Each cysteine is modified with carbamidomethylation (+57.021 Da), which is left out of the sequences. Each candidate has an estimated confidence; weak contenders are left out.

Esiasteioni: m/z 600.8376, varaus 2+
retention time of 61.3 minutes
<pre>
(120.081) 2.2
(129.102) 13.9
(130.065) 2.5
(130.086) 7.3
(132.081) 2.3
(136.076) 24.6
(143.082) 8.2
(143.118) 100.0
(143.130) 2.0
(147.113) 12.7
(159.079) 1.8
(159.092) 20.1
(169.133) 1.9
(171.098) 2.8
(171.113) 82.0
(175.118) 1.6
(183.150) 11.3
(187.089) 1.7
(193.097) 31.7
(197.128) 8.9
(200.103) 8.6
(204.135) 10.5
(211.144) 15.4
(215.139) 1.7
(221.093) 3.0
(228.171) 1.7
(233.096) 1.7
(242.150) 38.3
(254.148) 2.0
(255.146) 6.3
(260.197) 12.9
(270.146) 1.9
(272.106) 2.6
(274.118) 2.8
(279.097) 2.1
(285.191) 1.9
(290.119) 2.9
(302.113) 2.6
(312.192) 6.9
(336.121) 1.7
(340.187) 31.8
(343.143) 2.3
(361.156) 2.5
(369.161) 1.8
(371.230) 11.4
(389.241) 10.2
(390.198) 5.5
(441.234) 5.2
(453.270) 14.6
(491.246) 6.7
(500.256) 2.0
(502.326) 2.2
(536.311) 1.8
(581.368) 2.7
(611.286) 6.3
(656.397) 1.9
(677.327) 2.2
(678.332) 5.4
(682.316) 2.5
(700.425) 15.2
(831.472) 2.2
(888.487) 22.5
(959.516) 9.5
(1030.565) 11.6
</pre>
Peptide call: AVAAGMTPLELK [0.99]
Modified residues: none
Error: +1.9 ppm
Backbone bonds with an ion: 9 of 11
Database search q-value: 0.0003
From protein: Chaperonin GroEL (groEL, Q73NH7)
Position in protein: 105-116
Stretches of unproven order: A1-V2, T7-P8
Ions assigned: 129.102 is y1-H2O+; 130.086 is y1-NH3+; 143.082 is int. AA; 143.118 is a2+; 147.113 is y1+; 171.113 is b2+; 183.150 is int. PL-CO; 200.103 is int. AAG; 211.144 is int. PL; 233.096 is int. MT; 242.150 is b3+; 260.197 is y2+; 272.106 is int. GMT-H2O; 290.119 is int. GMT; 312.192 is int. TPL; 340.187 is int. PLE; 361.156 is int. AGMT; 371.230 is y3-H2O+; 389.241 is y3+; 441.234 is int. TPLE; 453.270 is int. PLEL; 502.326 is y4+; 581.368 is y5-H2O+; 700.425 is y6+; 831.472 is y7+; 888.487 is y8+; 959.516 is y9+; 1030.565 is y10+
Probably co-isolated: GYDWWTGEGK [z=2] - 204.135 is y2+; 221.093 is b2+; 336.121 is b3+; 390.198 is y4+; 491.246 is y5+; 677.327 is y6+

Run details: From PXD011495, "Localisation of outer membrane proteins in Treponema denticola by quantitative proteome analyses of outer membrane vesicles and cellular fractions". Species: Treponema denticola ATCC 35405. SDS-PAGE for 6 min, in-gel trypsin digestion, Orbitrap (Q Exactive) LC-MS/MS, label-free quantification with MaxQuant. Sample conditions: strain: ATCC 35405. Proteins were proteolysed with trypsin. Run on Q Exactive, fragmented with HCD.